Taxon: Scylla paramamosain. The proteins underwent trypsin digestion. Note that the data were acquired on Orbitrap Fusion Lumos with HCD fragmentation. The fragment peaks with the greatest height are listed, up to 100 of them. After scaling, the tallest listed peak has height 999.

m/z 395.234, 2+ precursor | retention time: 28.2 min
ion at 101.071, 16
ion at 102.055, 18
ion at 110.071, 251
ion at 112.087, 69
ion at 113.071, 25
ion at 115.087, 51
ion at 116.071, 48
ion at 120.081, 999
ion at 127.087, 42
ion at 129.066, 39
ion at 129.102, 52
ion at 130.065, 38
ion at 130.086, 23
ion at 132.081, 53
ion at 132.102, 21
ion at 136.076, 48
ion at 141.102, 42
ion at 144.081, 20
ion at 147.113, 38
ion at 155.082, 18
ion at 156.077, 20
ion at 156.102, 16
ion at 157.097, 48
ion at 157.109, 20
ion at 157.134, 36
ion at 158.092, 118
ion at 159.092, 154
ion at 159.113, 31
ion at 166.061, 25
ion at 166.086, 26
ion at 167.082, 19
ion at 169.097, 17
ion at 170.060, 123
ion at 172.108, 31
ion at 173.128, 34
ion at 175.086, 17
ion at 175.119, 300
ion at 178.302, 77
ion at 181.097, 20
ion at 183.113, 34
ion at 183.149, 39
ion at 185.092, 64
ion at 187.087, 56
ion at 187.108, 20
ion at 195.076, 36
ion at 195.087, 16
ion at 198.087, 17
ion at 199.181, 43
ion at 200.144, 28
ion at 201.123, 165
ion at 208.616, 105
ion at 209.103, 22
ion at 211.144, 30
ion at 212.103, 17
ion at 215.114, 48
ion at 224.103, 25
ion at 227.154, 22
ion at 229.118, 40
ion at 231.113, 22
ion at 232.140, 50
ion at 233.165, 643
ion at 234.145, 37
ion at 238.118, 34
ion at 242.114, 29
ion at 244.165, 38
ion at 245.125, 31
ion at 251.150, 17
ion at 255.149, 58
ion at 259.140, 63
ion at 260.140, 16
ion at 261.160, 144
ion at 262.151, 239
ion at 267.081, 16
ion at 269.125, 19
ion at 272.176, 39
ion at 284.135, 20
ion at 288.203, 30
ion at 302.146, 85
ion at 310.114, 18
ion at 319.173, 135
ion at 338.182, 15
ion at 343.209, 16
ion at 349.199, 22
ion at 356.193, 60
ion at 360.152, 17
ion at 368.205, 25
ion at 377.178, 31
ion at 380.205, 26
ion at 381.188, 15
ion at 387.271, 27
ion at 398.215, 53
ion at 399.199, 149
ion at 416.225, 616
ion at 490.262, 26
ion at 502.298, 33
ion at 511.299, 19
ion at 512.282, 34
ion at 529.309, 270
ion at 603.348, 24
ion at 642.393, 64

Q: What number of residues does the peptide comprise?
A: 7 amino acid residues.

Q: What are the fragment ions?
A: 175.119 [y1 +R], 232.140 [y2 +G], 319.173 [y3 +S], 416.225 [y4 +P], 208.616 [y4^2], 529.309 [y5 +L], 642.393 [y6 +L], 261.160 [b2 +FL], 157.109 [y1-H2O], 158.092 [y1-NH3], 215.114 [y2-NH3], 302.146 [y3-NH3], 398.215 [y4-H2O], 399.199 [y4-NH3], 511.299 [y5-H2O], 512.282 [y5-NH3], 233.165 [a2], 157.097 [int. PS-CO], 167.082 [int. PS-H2O], 183.149 [int. LP-CO], 185.092 [int. PS], 211.144 [int. LP], 224.103 [int. PSG-H2O], 242.114 [int. PSG], 112.087 [imm(R-NH3)], 120.081 [imm(F)]

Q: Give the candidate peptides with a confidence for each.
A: FLLPSGR (secure)

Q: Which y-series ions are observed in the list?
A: y1, y2, y3, y4, y5 and y6.